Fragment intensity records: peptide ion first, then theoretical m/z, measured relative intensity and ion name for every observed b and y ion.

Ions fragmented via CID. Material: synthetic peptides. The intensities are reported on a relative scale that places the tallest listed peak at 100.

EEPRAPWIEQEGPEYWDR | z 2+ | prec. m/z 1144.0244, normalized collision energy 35
peak(639.289, 13) y4
peak(865.384, 2) y6
peak(866.416, 2) b7
peak(922.405, 32) y7
peak(979.500, 2) b8
peak(1014.982, 100) y16(2+)
peak(1051.448, 2) y8
peak(1079.503, 15) y17(2+)
peak(1108.542, 11) b9
peak(1179.506, 9) y9
peak(1308.549, 4) y10
peak(1365.643, 13) b11
peak(1421.633, 2) y11
peak(1422.665, 4) b12
peak(1648.760, 4) b14
peak(1704.765, 6) y13
peak(1775.802, 4) y14

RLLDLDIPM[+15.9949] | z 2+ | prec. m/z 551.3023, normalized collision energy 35
peak(166.053, 3) y1
peak(263.106, 72) y2
peak(376.190, 3) y3
peak(468.779, 4) b8(2+)
peak(611.388, 2) b5
peak(726.414, 3) b6
peak(839.499, 100) b7

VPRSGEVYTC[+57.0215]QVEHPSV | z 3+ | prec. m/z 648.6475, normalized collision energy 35
peak(205.118, 1) y2
peak(249.145, 1) b5(2+)
peak(284.640, 2) y5(2+)
peak(302.171, 20) y3
peak(313.666, 1) b6(2+)
peak(334.174, 1) y6(2+)
peak(353.230, 2) b3
peak(363.201, 4) b7(2+)
peak(398.203, 3) y7(2+)
peak(439.230, 27) y4
peak(440.262, 8) b4
peak(444.732, 14) b8(2+)
peak(478.219, 14) y8(2+)
peak(495.256, 16) b9(2+)
peak(497.283, 3) b5
peak(528.743, 30) y9(2+)
peak(568.273, 43) y5
peak(575.271, 25) b10(2+)
peak(610.274, 32) y10(2+)
peak(626.326, 26) b6
peak(639.301, 85) b11(2+)
peak(659.808, 4) y11(2+)
peak(667.341, 28) y6
peak(688.835, 57) b12(2+)
peak(724.330, 1) y12(2+)
peak(725.394, 22) b7
peak(752.840, 4) y13(2+)
peak(753.356, 92) b13(2+)
peak(795.400, 18) y7
peak(796.357, 8) y14(2+)
peak(821.886, 100) b14(2+)
peak(870.412, 6) b15(2+)
peak(874.407, 9) y15(2+)
peak(888.457, 19) b8
peak(913.928, 14) b16(2+)
peak(922.933, 4) y16(2+)
peak(955.430, 21) y8
peak(989.505, 8) b9
peak(1056.478, 13) y9
peak(1149.536, 2) b10
peak(1219.541, 2) y10

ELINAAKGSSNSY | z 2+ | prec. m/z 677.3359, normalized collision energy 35
peak(243.134, 17) b2
peak(269.113, 22) y2
peak(356.218, 12) b3
peak(383.156, 8) y3
peak(407.190, 3) y8(2+)
peak(470.188, 32) y4
peak(499.731, 10) y10(2+)
peak(541.298, 31) b5
peak(543.283, 8) b11(2+)
peak(556.273, 31) y11(2+)
peak(557.220, 10) y5
peak(586.799, 100) b12(2+)
peak(612.335, 33) b6
peak(614.242, 44) y6
peak(740.430, 24) b7
peak(742.337, 54) y7
peak(797.452, 10) b8
peak(813.374, 96) y8
peak(884.411, 92) y9
peak(971.516, 17) b10
peak(998.454, 90) y10
peak(1085.559, 27) b11
peak(1111.538, 22) y11
peak(1172.591, 11) b12

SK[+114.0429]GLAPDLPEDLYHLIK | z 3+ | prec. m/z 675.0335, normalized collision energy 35
peak(260.197, 2) y2
peak(330.177, 11) b2
peak(373.281, 5) y3
peak(387.199, 3) b3
peak(392.203, 1) b7(2+)
peak(393.747, 2) y6(2+)
peak(448.745, 1) b8(2+)
peak(451.261, 2) y7(2+)
peak(497.272, 1) b9(2+)
peak(500.283, 7) b4
peak(510.340, 9) y4
peak(515.782, 1) y8(2+)
peak(561.793, 1) b10(2+)
peak(564.308, 100) y9(2+)
peak(571.320, 19) b5
peak(619.307, 3) b11(2+)
peak(620.850, 56) y10(2+)
peak(726.890, 29) y12(2+)
peak(762.409, 16) y13(2+)
peak(783.400, 29) b7
peak(786.487, 5) y6
peak(818.951, 5) y14(2+)
peak(825.910, 5) b14(2+)
peak(847.462, 49) y15(2+)
peak(882.452, 10) b15(2+)
peak(896.484, 32) b8
peak(901.514, 10) y7
peak(1030.557, 6) y8
peak(1127.609, 28) y9
peak(1240.694, 1) y10
peak(1452.773, 1) y12

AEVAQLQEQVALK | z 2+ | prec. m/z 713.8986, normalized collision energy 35
peak(201.087, 2) b2
peak(260.197, 17) y2
peak(300.155, 22) b3
peak(331.234, 36) y3
peak(371.193, 18) b4
peak(430.302, 25) y4
peak(464.777, 1) y8(2+)
peak(499.251, 19) b5
peak(528.806, 8) y9(2+)
peak(558.361, 22) y5
peak(564.325, 24) y10(2+)
peak(612.335, 48) b6
peak(613.859, 67) y11(2+)
peak(678.380, 3) y12(2+)
peak(687.404, 50) y6
peak(740.394, 15) b7
peak(815.462, 100) y7
peak(869.436, 17) b8
peak(928.546, 85) y8
peak(997.495, 20) b9
peak(1056.605, 52) y9
peak(1096.563, 45) b10
peak(1127.642, 43) y10
peak(1167.600, 35) b11
peak(1226.710, 7) y11
peak(1280.684, 44) b12

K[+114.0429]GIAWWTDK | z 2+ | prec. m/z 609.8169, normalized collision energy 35
peak(262.140, 10) y2
peak(275.137, 5) y4(2+)
peak(300.167, 15) b2
peak(363.187, 30) y3
peak(368.177, 3) y5(2+)
peak(413.251, 67) b3
peak(428.727, 2) b6(2+)
peak(479.251, 3) b7(2+)
peak(484.288, 45) b4
peak(488.748, 6) y8(2+)
peak(536.764, 8) b8(2+)
peak(549.267, 74) y4
peak(670.367, 52) b5
peak(735.346, 60) y5
peak(806.383, 100) y6
peak(856.446, 25) b6
peak(919.467, 32) y7
peak(957.494, 20) b7
peak(976.489, 23) y8
peak(1072.521, 16) b8

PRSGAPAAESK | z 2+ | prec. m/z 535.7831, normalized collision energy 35
peak(234.145, 32) y2
peak(235.130, 4) b5(2+)
peak(254.161, 5) b2
peak(319.174, 4) b7(2+)
peak(341.193, 7) b3
peak(354.693, 5) b8(2+)
peak(363.187, 3) y3
peak(398.215, 2) b4
peak(419.214, 11) b9(2+)
peak(434.225, 11) y4
peak(462.730, 10) b10(2+)
peak(469.252, 23) b5
peak(487.257, 10) y10(2+)
peak(505.262, 15) y5
peak(566.305, 6) b6
peak(602.314, 15) y6
peak(637.342, 21) b7
peak(673.352, 6) y7
peak(708.379, 43) b8
peak(730.373, 41) y8
peak(817.405, 15) y9
peak(837.421, 100) b9
peak(924.453, 14) b10

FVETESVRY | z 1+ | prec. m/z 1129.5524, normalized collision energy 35
peak(338.182, 2) y2
peak(376.187, 2) b3
peak(437.251, 5) y3
peak(477.234, 2) b4
peak(524.283, 40) y4
peak(606.277, 3) b5
peak(653.325, 5) y5
peak(693.309, 4) b6
peak(754.373, 100) y6
peak(792.377, 3) b7
peak(883.416, 5) y7
peak(948.479, 73) b8
peak(982.484, 3) y8